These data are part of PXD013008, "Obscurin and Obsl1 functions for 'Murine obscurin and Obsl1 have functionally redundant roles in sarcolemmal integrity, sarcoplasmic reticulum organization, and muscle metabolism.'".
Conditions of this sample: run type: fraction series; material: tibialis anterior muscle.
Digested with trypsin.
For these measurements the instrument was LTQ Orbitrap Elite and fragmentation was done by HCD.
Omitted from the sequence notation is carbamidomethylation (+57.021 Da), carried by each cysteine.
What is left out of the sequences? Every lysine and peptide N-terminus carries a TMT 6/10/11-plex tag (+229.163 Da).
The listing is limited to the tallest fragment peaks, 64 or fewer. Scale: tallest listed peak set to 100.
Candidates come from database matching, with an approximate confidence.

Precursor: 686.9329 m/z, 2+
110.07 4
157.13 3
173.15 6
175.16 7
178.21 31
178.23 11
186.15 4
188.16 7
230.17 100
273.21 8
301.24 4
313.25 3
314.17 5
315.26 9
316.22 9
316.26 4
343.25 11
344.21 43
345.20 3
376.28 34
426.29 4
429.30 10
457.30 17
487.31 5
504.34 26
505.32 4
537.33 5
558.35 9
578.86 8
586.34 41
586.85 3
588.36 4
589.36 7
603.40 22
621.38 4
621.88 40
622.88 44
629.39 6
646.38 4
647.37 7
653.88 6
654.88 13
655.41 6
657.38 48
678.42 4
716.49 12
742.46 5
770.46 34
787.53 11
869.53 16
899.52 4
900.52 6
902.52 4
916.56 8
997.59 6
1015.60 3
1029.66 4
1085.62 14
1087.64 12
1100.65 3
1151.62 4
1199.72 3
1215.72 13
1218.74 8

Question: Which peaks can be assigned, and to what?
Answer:
376.28 y1+ +K
504.34 y2+ +Q
603.40 y3+ +V
716.49 y4+ +I
787.53 y5+ +A
916.56 y6+ +E
1029.66 y7+ +L
344.21 b1+ +N
457.30 b2+ +L
586.34 b3+ +E
657.38 b4+ +A
770.46 b5+ +I
869.53 b6+ +V
997.59 b7+ +Q
487.31 y2-NH3+
316.22 a1+
429.30 a2+
558.35 a3+
742.46 a5+
678.42 prec-NH3++
314.17 internal LEA
230.17 cleaved tag

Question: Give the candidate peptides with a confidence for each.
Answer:
#1 NLEAIVQK, confident, 99%

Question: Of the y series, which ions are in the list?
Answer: y1, y2, y3, y4, y5, y6 and y7.

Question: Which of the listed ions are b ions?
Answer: b1, b2, b3, b4, b5, b6 and b7.

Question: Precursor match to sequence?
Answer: The m/z should be 686.9318 in theory, so the error is +1.5 ppm.